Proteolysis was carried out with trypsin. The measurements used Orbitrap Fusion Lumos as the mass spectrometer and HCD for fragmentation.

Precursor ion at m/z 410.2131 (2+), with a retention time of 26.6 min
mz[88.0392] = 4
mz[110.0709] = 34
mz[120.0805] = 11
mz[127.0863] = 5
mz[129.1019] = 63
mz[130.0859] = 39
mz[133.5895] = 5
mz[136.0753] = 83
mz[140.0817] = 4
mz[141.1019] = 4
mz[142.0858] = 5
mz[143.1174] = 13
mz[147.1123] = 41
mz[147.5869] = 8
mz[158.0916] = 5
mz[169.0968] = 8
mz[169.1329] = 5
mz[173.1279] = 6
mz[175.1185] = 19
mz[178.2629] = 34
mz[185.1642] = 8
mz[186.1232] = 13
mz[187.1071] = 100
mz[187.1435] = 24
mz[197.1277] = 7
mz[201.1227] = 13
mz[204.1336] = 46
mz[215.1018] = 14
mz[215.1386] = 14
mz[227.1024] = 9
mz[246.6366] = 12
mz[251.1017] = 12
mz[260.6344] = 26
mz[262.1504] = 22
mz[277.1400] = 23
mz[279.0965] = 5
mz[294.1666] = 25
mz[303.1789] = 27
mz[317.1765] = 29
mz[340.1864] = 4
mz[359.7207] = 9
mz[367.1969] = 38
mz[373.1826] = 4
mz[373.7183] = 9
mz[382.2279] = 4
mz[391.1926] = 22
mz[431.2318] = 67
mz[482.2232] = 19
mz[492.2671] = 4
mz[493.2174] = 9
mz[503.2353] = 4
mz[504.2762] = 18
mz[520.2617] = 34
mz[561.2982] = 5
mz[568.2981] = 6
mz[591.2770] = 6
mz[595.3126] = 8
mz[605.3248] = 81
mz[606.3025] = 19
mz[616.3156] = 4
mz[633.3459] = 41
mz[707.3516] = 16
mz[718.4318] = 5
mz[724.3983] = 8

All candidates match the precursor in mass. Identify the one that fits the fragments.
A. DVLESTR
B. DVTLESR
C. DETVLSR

The answer is DVTLESR, option B. b and y ions that find a matching peak: 3 for A, 6 for B and 2 for C.

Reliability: 0.95
Marked peaks:
187.1071 a2
605.3248 y5
391.1926 y3
262.1504 y2
175.1185 y1
504.2762 y4
215.1018 b2
158.0916 y1-NH3
88.0392 a1
373.1826 y3-H2O
Probable second peptide in the scan: HRPELIDYGK [z=3] - y1 147.1123, y2 204.1336, b2 294.1666, y3 367.1969, y4 482.2232, b4 520.2617, b5 633.3459